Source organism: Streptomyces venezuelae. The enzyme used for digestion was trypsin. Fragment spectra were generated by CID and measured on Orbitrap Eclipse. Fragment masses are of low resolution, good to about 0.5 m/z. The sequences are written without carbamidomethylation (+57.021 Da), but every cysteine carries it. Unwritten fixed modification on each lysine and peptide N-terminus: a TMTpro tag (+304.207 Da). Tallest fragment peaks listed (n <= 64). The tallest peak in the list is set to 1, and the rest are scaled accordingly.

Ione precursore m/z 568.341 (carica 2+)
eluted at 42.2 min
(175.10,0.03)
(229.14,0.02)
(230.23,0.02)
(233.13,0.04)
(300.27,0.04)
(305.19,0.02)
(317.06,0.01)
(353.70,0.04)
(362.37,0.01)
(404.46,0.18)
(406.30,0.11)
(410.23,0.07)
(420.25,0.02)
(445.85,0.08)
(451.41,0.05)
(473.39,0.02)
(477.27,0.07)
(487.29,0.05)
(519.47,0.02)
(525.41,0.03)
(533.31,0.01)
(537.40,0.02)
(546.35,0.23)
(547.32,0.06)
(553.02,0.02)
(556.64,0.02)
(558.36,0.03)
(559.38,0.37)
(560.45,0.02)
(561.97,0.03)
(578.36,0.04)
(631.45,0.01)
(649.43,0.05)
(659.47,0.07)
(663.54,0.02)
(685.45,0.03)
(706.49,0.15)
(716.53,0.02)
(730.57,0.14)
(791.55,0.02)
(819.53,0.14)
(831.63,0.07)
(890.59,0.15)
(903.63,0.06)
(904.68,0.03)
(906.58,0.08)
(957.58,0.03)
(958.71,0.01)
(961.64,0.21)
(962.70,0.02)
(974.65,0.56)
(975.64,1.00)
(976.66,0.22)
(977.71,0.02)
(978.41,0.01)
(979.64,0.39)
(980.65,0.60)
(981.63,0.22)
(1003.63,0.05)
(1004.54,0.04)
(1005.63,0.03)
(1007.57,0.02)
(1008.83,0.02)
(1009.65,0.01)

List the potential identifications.
TATAGLAAR - 99%

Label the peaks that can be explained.
175.10	y1
229.14	y2-NH3
300.27	y3-NH3
406.30	b1
477.27	b2
487.29	y5
558.36	y6
559.38	precursor-H2O 2+
578.36	b3
631.45	b4-H2O
649.43	b4
659.47	y7
706.49	b5
730.57	y8
819.53	b6
890.59	b7
961.64	b8
962.70	b8 isotope

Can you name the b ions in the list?
b1, b2, b3, b4, b5, b6, b7 and b8.

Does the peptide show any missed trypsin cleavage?
No missed cleavages.